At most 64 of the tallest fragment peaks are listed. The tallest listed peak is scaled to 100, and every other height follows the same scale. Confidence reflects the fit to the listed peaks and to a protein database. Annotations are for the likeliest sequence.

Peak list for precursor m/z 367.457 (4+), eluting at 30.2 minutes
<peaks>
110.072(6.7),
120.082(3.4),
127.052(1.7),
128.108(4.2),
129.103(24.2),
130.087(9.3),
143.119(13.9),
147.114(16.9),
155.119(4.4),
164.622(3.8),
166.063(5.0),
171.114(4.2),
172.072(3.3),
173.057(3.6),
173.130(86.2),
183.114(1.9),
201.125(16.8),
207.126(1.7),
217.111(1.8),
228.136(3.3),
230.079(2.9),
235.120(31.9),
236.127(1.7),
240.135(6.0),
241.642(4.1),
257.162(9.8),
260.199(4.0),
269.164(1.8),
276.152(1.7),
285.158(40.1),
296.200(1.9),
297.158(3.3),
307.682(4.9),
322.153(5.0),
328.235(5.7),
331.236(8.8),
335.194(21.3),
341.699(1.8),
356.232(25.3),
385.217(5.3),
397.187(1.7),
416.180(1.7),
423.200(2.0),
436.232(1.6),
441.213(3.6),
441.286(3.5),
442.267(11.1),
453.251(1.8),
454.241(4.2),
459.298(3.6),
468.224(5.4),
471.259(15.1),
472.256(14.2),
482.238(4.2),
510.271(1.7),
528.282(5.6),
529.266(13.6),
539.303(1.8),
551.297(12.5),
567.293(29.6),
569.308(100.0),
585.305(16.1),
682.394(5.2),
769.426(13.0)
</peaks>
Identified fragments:
110.072	imm H
129.103	y1-H2O
130.087	y1-NH3
143.119	AV-CO internal
147.114	y1
171.114	AV internal
173.057	DG internal
173.130	LS-CO internal
183.114	LS-H2O internal
201.125	LS internal
207.126	PH-CO internal
228.136	y6^3+
230.079	DGG internal
235.120	PH internal
236.127	PH internal M+1
240.135	b3-NH3
257.162	b3
276.152	y5-H2O^2+
285.158	y5^2+
322.153	PHS internal
328.235	a4
335.194	y3
341.699	y6^2+
356.232	b4
385.217	y7^2+
423.200	PHST internal
453.251	b5-H2O
454.241	y4-H2O
471.259	b5
472.256	y4
510.271	b6-H2O
528.282	b6
551.297	y5-H2O
567.293	b7-H2O
569.308	y5
585.305	b7
682.394	y6
769.426	y7
Call: KGAVDGGLSIPHSTK, confident
Modifications: none | Molecular formula: C63H107N19O21 | Theoretical neutral mass: 1465.7889 Da | Bonds covered: 11 of 14 | From protein: Large ribosomal subunit protein uL18 (RPL5, P46777) | Neutral mass: 1465.799 Da | Residues whose order the peaks leave open: K1-A3, S13-T14

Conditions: Species: Homo sapiens. The peptide ions were fragmented by HCD.